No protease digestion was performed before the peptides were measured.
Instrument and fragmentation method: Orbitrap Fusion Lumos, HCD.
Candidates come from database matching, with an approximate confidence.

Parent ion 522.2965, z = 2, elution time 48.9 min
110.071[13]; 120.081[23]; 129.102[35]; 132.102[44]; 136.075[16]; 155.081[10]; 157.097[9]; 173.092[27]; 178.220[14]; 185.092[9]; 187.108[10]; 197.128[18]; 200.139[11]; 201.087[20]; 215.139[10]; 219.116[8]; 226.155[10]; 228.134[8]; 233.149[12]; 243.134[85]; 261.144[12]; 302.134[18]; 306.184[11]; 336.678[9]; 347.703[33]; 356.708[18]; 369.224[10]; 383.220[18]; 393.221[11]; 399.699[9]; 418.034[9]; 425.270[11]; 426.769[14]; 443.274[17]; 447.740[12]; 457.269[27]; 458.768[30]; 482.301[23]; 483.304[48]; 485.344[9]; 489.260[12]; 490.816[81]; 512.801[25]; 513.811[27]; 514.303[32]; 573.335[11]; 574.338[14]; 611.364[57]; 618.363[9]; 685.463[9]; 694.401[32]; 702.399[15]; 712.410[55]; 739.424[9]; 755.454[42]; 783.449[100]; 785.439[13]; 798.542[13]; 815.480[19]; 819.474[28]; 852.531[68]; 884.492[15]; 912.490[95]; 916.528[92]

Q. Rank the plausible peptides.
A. NRLVQTAEL [confident, 98%]

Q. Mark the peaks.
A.
132.10 y1
233.15 b4-H2O(2+)
243.13 y2-H2O
261.14 y2
302.13 int(TAE)
306.18 b5(2+)
347.70 b6-H2O(2+)
356.71 b6(2+)
383.22 b7-H2O(2+)
447.74 b8-H2O(2+)
483.30 b4
611.36 b5
694.40 b6-H2O
712.41 b6
755.45 a7
783.45 b7
884.49 a8
912.49 b8

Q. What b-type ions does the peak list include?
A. b4, b5, b6, b7 and b8.

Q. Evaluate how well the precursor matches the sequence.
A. That is an error of +1.3 ppm, since the calculated m/z is 522.2958.

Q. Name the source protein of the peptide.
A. Glia maturation factor gamma (GMFG, O60234), residues 109 to 117.

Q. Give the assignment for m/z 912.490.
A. At m/z 912.490: b8, corresponding to the first 8 residues (NRLVQTAE), charge 1+.